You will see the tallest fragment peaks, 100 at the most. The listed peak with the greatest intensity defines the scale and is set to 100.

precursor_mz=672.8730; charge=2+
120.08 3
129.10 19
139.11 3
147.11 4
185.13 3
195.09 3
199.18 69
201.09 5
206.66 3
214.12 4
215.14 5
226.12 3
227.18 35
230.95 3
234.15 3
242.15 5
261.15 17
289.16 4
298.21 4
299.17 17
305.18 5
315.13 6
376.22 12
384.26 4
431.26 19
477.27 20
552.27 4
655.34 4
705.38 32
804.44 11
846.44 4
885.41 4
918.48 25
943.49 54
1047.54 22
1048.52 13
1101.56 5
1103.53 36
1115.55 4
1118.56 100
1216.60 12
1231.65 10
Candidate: IIAENVDITAASK
Reliability: 0.99
Mass error: +1.3 ppm
Explained intensity: 65%
Measured neutral mass: 1343.731 Da
Fragment annotation:
m/z 129.10: y(1)-H2O
m/z 147.11: y(1)
m/z 185.13: int IA
m/z 199.18: a(2)
m/z 201.09: int AE
m/z 214.12: int NV
m/z 215.14: int IT
m/z 227.18: b(2)
m/z 234.15: y(2)
m/z 298.21: b(3)
m/z 305.18: y(3)
m/z 315.13: int AEN
m/z 376.22: y(4)
m/z 477.27: y(5)
m/z 705.38: y(7)
m/z 804.44: y(8)
m/z 918.48: y(9)
m/z 1047.54: y(10)
m/z 1101.56: y(11)-NH3
m/z 1118.56: y(11)
m/z 1231.65: y(12)

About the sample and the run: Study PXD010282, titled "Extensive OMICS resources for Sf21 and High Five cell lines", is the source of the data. The study covers Spodoptera frugiperda and Trichoplusia ni. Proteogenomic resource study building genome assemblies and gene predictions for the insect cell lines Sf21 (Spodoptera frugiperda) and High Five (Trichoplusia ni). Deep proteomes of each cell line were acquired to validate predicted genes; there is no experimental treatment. Sample details: strain: High Five; material: cells; extract: tryptic peptides, high pH reversed-phase prefractionated; method: MaxQuant Andromeda peak list, HCD FTMS. The protease here was trypsin. The software merged each recognised isotope cluster into one peak at charge 1.